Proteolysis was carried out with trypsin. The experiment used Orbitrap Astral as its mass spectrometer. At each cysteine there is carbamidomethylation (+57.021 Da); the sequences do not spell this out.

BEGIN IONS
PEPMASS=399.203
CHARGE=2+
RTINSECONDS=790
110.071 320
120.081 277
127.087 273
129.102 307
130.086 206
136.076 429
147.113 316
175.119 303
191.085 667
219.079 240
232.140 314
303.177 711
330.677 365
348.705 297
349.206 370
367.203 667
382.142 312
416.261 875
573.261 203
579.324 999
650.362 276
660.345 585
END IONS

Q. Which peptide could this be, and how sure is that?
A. {"M(+15.99)AYLAGR": 0.99}

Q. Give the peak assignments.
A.
m/z 579.324: y5
m/z 416.261: y4
m/z 303.177: y3
m/z 191.085: a2
m/z 367.203: parent-CH4SO++
m/z 136.076: imm Y
m/z 232.140: y2
m/z 382.142: b3
m/z 175.119: y1
m/z 650.362: y6
m/z 219.079: b2